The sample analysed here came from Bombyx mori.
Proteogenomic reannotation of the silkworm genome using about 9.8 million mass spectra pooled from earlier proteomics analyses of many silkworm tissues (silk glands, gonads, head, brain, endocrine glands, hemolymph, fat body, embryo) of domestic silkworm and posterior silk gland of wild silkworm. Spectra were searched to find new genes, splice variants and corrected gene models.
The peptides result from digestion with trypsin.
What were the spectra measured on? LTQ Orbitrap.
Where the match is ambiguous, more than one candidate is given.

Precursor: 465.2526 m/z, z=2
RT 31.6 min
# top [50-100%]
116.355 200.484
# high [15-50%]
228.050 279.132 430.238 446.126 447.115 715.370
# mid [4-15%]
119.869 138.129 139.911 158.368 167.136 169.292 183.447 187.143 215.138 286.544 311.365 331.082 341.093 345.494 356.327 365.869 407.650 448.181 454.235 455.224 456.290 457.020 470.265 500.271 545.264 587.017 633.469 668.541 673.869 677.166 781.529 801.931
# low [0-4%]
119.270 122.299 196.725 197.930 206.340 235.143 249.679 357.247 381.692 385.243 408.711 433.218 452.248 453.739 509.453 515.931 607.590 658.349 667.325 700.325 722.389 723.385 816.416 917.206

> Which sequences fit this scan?
ITGLDPSAR
Probability correct: 98%

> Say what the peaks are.
715.370 (y7), 430.238 (y4), 545.264 (y5), 500.271 (b5), 187.143 (a2), 215.138 (b2), 816.416 (y8), 385.243 (b4), 408.711 (y8 2+), 357.247 (a4), 658.349 (y6)